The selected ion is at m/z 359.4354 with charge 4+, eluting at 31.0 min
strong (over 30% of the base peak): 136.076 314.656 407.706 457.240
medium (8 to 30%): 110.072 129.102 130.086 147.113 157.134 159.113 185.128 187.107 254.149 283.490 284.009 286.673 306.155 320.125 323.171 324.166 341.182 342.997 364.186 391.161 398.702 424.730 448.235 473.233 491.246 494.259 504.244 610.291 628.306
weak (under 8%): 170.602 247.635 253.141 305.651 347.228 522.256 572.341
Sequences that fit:
* ALSSYVSVHAESGK - 99%
Modified residues: none
Monoisotopic mass: 1433.7151 Da
Error: -1.8 ppm
Intensity explained: 81%
Cleavages seen: 7 of 13
Matched peaks:
imm(H) 110.072
y1-H2O 129.102
y1-NH3 130.086
imm(Y) 136.076
y1 147.113
a2 157.134
b2 185.128
y2-NH3 187.107
b3-H2O 254.149
y6-H2O²⁺ 305.651
int SVH-H2O 306.155
y6²⁺ 314.656
int SVH 324.166
b4-H2O 341.182
y7²⁺ 364.186
y8-H2O²⁺ 398.702
y8²⁺ 407.706
y9-H2O²⁺ 448.235
y9²⁺ 457.240
y5-H2O 473.233
y5 491.246
a5 494.259
b5-H2O 504.244
b5 522.256
y6-H2O 610.291
y6 628.306

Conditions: The sample originates from Homo sapiens. Protease for the digest: trypsin. Precursors were fragmented using HCD.